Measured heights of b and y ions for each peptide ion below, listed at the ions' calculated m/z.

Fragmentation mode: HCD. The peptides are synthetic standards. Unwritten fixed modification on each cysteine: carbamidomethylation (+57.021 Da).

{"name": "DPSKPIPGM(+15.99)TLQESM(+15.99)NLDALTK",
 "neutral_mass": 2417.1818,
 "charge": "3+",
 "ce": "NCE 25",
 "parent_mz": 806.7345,
 "masses": [147.11, 213.09, 248.16, 300.12, 361.24, 428.21, 432.28, 470.23, 504.76, 520.76, 547.31, 577.30, 633.31, 638.35, 641.33, 660.39, 705.85, 774.44, 890.93, 921.47, 939.46, 995.99, 1008.50, 1040.51, 1103.56, 1137.55, 1153.59, 1265.60, 1378.69, 1410.69, 1479.74],
 "heights": [190, 90, 360, 150, 170, 230, 230, 160, 110, 340, 230, 140, 160, 999, 100, 130, 150, 250, 360, 160, 150, 80, 659, 340, 70, 500, 190, 609, 100, 60, 70],
 "label": ["y1", "b2", "y2", "b3", "y3", "b4", "y4", "b9++", "y9++", "b10++", "y5", "b11++", "y11++", "b6", "b12++", "y6", "b13++", "y7", "y16++", "y8", "b9", "y18++", "y9", "b10", "y20++", "y10", "b11", "y11", "y12", "b13", "y13"]}

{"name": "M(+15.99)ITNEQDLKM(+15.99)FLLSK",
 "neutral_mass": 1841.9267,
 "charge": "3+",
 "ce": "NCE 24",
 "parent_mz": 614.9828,
 "masses": [147.11, 234.14, 261.13, 347.23, 362.17, 441.76, 498.30, 555.82, 607.38, 619.84, 684.37, 741.39, 754.42, 791.91, 848.35, 848.45],
 "heights": [21, 41, 124, 21, 31, 21, 103, 31, 10, 51, 41, 155, 31, 999, 21, 82],
 "label": ["y1", "y2", "b2", "y3", "b3", "y7++", "y8++", "y9++", "y5", "y10++", "y11++", "y12++", "y6", "y13++", "b7", "y14++"]}

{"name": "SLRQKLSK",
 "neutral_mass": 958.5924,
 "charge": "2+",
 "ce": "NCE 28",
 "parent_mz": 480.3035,
 "masses": [147.11, 201.12, 234.14, 347.23, 357.22, 363.73, 407.25, 613.38, 726.46, 813.49],
 "heights": [440, 100, 819, 150, 120, 220, 220, 380, 999, 490],
 "label": ["y1", "b2", "y2", "y3", "b3", "b6++", "b7++", "b5", "b6", "b7"]}

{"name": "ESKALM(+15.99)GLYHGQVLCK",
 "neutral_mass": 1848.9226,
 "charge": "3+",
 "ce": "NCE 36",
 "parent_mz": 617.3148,
 "masses": [147.11, 307.14, 416.21, 420.23, 421.22, 502.75, 519.30, 587.81, 602.29, 647.35, 661.32, 666.32, 704.38, 717.87, 753.38, 841.43, 1004.50, 1174.60],
 "heights": [421, 999, 126, 315, 400, 74, 168, 200, 179, 105, 95, 126, 673, 53, 126, 421, 242, 95],
 "label": ["y1", "y2", "b4", "y3", "y7++", "y8++", "y4", "y10++", "b11++", "y5", "y11++", "b12++", "y6", "y12++", "y13++", "y7", "y8", "y10"]}

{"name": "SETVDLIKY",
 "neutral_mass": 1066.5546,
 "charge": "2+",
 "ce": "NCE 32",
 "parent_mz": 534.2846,
 "masses": [182.08, 217.08, 310.18, 318.13, 417.20, 423.26, 532.22, 536.34, 645.31, 651.37, 750.44, 851.49, 886.49],
 "heights": [400, 989, 999, 260, 30, 210, 50, 130, 60, 500, 240, 699, 40],
 "label": ["y1", "b2", "y2", "b3", "b4", "y3", "b5", "y4", "b6", "y5", "y6", "y7", "b8"]}

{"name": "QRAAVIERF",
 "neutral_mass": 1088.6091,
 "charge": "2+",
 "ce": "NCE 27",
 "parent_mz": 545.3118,
 "masses": [166.09, 285.17, 322.19, 384.72, 427.24, 451.23, 462.77, 481.28, 526.31, 564.31, 639.39, 663.38, 734.42, 768.44, 805.46],
 "heights": [285, 196, 482, 36, 36, 125, 999, 71, 214, 250, 321, 143, 143, 589, 535],
 "label": ["y1", "b2", "y2", "b7++", "b4", "y3", "b8++", "y8++", "b5", "y4", "b6", "y5", "y6", "b7", "y7"]}